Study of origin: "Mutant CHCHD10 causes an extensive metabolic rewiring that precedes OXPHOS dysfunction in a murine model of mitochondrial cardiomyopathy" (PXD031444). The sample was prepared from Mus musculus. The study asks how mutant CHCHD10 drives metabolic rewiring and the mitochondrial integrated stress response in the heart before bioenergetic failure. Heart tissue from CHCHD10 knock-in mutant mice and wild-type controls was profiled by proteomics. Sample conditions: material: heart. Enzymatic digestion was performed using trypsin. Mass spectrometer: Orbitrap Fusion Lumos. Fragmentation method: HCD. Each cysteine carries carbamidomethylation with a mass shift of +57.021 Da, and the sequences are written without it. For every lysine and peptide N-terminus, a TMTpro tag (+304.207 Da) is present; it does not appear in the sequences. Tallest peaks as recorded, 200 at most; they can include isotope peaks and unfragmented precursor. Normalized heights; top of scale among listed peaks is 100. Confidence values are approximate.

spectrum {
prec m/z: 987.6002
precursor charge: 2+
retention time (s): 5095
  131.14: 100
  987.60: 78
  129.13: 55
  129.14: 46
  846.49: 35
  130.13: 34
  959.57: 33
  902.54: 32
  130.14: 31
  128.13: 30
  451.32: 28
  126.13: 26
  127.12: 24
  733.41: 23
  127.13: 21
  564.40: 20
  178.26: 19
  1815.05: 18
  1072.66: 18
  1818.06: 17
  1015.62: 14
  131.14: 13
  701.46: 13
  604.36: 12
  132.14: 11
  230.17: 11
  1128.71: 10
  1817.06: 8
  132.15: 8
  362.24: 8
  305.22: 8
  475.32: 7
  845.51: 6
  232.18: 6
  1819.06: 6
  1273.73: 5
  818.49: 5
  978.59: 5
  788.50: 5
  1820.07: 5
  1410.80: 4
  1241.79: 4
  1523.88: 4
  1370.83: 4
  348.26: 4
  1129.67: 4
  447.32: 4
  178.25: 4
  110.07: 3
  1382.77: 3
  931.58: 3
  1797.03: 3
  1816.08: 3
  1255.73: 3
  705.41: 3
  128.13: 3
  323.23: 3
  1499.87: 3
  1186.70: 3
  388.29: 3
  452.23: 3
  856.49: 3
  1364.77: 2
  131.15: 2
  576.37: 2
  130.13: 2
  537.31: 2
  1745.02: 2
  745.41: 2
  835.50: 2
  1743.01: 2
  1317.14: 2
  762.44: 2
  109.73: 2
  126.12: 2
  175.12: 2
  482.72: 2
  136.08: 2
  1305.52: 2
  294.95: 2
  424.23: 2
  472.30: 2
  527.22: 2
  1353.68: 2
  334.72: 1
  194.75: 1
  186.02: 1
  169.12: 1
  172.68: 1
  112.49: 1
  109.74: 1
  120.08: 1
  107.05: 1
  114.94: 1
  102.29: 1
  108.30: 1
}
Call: GLEELLIGGSHLK, 99%
Molecular formula: C77[13C]14H154N18[15N]4O25 | Precursor mass error: +2.6 ppm | Matched intensity: 84% | Bond coverage: 12 of 12 | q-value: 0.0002 | Observed mass: 1973.186 Da | Order not shown by the fragments: none
Fragment matches: 110.07 immonium H, 126.12 reporter, 126.13 reporter, 127.12 reporter, 127.13 reporter, 128.13 reporter, 128.13 reporter, 129.13 reporter, 129.14 reporter, 130.13 reporter, 130.13 reporter, 130.14 reporter, 131.14 reporter, 131.14 reporter, 131.15 reporter, 132.14 reporter, 132.15 reporter, 305.22 whole tag, 362.24 b1, 447.32 a2, 451.32 y1, 475.32 b2, 564.40 y2, 576.37 a3, 604.36 b3, 701.46 y3, 705.41 a4, 733.41 b4, 762.44 b12(2+), 788.50 y4, 818.49 a5, 845.51 y5, 846.49 b5, 902.54 y6, 931.58 a6, 959.57 b6, 978.59 parent-H2O(2+), 987.60 parent(2+), 1015.62 y7, 1072.66 b7, 1128.71 y8, 1129.67 b8, 1186.70 b9, 1241.79 y9, 1255.73 b10-H2O, 1273.73 b10, 1370.83 y10, 1410.80 b11, 1499.87 y11, 1523.88 b12